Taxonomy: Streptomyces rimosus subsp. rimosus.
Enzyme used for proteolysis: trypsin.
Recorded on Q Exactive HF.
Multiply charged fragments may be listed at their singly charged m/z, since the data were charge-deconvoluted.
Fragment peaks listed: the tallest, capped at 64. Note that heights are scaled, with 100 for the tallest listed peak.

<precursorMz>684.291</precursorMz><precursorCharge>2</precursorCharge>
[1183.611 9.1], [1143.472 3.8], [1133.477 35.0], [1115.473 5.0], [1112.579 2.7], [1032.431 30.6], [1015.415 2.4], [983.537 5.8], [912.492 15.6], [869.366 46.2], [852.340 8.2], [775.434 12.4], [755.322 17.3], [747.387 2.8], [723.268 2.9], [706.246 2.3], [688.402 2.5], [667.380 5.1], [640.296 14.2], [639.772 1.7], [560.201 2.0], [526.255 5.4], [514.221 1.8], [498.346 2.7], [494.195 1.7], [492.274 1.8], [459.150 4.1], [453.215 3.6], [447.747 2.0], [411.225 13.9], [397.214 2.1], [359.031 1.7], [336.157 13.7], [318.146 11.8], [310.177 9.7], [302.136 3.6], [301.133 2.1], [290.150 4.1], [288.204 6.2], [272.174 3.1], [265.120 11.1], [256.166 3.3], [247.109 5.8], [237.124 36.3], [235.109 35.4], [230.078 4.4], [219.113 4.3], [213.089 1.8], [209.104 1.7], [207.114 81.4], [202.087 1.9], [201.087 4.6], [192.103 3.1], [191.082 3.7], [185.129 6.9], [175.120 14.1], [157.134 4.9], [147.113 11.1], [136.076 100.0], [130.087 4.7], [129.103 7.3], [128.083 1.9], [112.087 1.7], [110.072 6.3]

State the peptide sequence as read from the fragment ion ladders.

Taking the precursor at m/z 684.291 with its charge of 2+, we get a neutral mass of 1366.567 Da.

The y ladder begins at 19.018 (water plus a proton) and is read from the C-terminus:
y1 147.113: +128.095 = K
y2 310.177: +163.064 = Y
y3 411.225: +101.048 = T
y4 526.255: +115.030 = D
y5 640.296: +114.041 = N
y6 755.322: +115.026 = D
y7 869.366: +114.044 = N
y8 1032.431: +163.065 = Y
y9 1133.477: +101.046 = T
Going from the last y ion to the whole peptide (MH+): 234.10 = maybe A + Y, or F + S, or H + P; order not shown

Reading the b ions from the N-terminus, with a proton (1.007) as the start:
b2 235.109: +234.102 = maybe A + Y, or F + S, or H + P; order not shown
b3 336.157: +101.048 = T

These steps get as far as [234.102]TYNDNDTYK, leaving the gaps open.

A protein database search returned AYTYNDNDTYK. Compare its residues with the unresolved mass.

Gap 234.102 -> AY (234.100)
Calculated mass 1366.568 Da; observed 1366.567 Da.

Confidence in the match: 99%
Fragment ions:
  129.103 y1-18
  130.087 y1-17
  136.076 imm. Y
  147.113 y1
  207.114 a2
  230.078 ND internal
  235.109 b2
  237.124 YT-28 internal
  247.109 YT-18 internal
  265.120 YT internal
  310.177 y2
  318.146 b3-18
  336.157 b3
  411.225 y3
  459.150 NDND internal
  526.255 y4
  639.772 y10-18^2+
  640.296 y5
  755.322 y6
  852.340 y7-17
  869.366 y7
  1032.431 y8
  1115.473 y9-18
  1133.477 y9